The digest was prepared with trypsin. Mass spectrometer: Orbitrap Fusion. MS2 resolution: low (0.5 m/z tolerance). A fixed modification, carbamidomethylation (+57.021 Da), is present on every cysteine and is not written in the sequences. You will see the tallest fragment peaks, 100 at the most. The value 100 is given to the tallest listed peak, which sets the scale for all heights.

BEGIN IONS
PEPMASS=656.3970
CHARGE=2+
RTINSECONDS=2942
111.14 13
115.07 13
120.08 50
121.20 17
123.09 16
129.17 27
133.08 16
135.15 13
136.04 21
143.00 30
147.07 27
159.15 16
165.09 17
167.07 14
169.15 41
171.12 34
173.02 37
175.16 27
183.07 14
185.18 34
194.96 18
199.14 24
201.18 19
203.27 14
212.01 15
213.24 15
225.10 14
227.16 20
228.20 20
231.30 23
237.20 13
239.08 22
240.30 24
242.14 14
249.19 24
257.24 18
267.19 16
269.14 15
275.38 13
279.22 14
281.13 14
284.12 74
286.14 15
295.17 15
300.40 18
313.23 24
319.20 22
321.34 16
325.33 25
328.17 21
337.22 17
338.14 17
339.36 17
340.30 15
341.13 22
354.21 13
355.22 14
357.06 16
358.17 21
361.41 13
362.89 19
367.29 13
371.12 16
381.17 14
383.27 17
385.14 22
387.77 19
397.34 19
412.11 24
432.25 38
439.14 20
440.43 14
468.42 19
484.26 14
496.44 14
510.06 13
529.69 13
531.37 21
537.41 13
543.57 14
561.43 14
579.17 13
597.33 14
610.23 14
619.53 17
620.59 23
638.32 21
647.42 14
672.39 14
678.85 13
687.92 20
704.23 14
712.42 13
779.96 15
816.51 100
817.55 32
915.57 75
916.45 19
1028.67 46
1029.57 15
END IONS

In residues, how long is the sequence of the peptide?
13 residues.

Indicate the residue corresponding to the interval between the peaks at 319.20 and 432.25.
With a residue mass of 113.08, leucine or isoleucine (L/I) matches the gap of 113.05.

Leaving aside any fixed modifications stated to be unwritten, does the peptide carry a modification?
No, none.

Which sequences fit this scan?
GLILVGLDVIGDK [0.99]

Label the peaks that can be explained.
m/z 816.51: y(8)+
m/z 915.57: y(9)+
m/z 284.12: b(3)+
m/z 1028.67: y(10)+
m/z 432.25: y(4)+
m/z 171.12: b(2)+
m/z 817.55: y(8)+ isotope
m/z 143.00: a(2)+
m/z 147.07: y(1)+
m/z 129.17: y(1)-H2O+
m/z 319.20: y(3)+
m/z 531.37: y(5)+
m/z 916.45: y(9)+ isotope
m/z 397.34: b(4)+
m/z 468.42: a(5)+
m/z 1029.57: y(10)+ isotope
m/z 647.42: parent-H2O++
m/z 496.44: b(5)+